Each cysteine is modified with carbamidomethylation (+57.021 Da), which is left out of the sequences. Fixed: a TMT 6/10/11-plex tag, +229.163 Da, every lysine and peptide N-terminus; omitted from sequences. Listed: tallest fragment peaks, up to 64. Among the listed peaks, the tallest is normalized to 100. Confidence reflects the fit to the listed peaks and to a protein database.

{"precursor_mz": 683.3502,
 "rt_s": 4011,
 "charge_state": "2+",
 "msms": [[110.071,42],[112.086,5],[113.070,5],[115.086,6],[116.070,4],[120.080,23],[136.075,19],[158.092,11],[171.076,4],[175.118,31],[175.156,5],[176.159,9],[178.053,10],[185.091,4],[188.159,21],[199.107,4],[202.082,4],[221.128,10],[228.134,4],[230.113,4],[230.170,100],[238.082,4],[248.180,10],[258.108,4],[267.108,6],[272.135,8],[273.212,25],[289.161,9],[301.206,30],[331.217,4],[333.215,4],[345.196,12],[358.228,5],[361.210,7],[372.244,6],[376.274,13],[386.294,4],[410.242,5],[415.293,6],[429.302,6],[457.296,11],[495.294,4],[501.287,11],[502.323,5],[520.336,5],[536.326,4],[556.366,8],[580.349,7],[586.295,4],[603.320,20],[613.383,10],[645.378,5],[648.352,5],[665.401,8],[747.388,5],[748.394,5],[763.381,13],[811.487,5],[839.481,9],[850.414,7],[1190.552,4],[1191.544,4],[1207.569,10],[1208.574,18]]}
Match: AAEFN[Deamidated]SNLNR
Certainty: almost certain, 99%
Modified residues: deamidation on N5
Elemental formula: C55[13C]4H93N16[15N]O20
Share of listed intensity explained: 45%
Backbone bonds with an ion: 8 of 9
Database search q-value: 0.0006
From protein: PHD finger protein 10 (PHF10, Q8WUB8)
Location: 207-216
Taxon: Homo sapiens
Precursor neutral mass: 1364.686 Da
Peak identities:
ion	m/z
y1	175.118
y2	289.161
y5	603.320
b1	301.206
b2	372.244
b3	501.287
b4	648.352
b5	763.381
b6	850.414
y1-NH3	158.092
y2-NH3	272.135
y5-NH3	586.295
a1	273.212
immonium R-NH3	112.086
immonium F	120.080
cleaved tag	230.170

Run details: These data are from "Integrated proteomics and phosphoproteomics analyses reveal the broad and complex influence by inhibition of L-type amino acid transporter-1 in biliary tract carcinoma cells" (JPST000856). The sample was obtained from Homo sapiens. Four biliary tract cancer cell lines were treated with the LAT1-specific inhibitor JPH203 to examine changes in protein expression and phosphorylation signalling. Treated and control samples of each cell line were labelled with tandem mass tags and analysed as whole proteome and as IMAC-enriched phosphoproteome, each labelled set split into several fractions. Sample details: strain: KKU-100; material: biliary tract cancer cells; extract: whole proteome. Digestion: trypsin. These spectra were measured on Q Exactive.